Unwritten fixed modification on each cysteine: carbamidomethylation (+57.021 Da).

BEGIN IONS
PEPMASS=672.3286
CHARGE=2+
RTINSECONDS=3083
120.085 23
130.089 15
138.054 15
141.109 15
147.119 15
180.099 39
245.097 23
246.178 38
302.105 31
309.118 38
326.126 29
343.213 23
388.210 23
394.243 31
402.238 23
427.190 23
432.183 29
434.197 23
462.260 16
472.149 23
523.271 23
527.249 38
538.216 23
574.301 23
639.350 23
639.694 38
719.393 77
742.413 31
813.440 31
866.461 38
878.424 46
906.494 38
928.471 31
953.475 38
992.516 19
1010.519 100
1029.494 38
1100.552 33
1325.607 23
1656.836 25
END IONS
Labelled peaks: 246.178 y2, 462.260 y4, 719.393 y7, 866.461 y8, 953.475 y9, 1010.519 y10, 992.516 y10-H2O
Interpretation: DAFGSFGTVTDVK - 0.99
Modified residues: none; Monoisotopic mass: 1342.6405 Da

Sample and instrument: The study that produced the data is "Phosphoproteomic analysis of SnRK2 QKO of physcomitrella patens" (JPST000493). Sample details: organism: Physcomitrella patens. The protein sample was treated with trypsin for digestion. Spectra from TripleTOF 5600.